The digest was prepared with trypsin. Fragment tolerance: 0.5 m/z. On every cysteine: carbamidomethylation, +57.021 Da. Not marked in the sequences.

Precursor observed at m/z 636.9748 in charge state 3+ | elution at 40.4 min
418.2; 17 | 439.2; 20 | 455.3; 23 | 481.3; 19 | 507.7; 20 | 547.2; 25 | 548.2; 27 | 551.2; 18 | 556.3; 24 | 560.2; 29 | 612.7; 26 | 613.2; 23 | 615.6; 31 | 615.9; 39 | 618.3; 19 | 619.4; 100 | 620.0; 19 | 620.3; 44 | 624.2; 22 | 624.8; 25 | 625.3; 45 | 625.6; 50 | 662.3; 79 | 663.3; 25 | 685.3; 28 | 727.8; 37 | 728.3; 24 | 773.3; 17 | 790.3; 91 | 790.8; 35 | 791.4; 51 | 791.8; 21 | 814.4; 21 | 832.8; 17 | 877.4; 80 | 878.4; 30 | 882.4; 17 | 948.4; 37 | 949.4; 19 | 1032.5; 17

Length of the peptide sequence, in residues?
17 residues in total.

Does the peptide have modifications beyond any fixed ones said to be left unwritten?
Yes. On the peptide: oxidation on M8.

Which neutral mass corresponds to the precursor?
The calculation (m/z − 1.00728) × 3 returns 1907.903 Da.

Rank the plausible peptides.
VKNLTEEM[+15.9949]ASQDESIAK (99%)

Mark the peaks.
790.3: y7 | 877.4: y8 | 662.3: y6 | 727.8: y13^2+ | 948.4: y9 | 878.4: y8 13C | 560.2: b10^2+ | 685.3: b6 | 548.2: y10^2+ | 612.7: y11^2+ | 663.3: y6 13C | 547.2: y5 | 556.3: b5 | 455.3: b4 | 624.2: b11^2+ | 814.4: b7 | 507.7: b9-18^2+ | 439.2: y8^2+ | 949.4: y9 13C | 481.3: b8^2+ | 551.2: b10-18^2+ | 1032.5: b9 | 773.3: y7-17 | 418.2: y4 | 882.4: b16^2+

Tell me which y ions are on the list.
y4, y5, y6, y7, y8, y9, y10, y11 and y13.

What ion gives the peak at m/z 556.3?
Ion: b5. m/z: 556.3. Corresponds to the first 5 residues (VKNLT), charge 1+.

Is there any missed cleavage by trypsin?
1 missed: after K2.

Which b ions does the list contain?
b4, b5, b6, b7, b8, b9, b10, b11 and b16.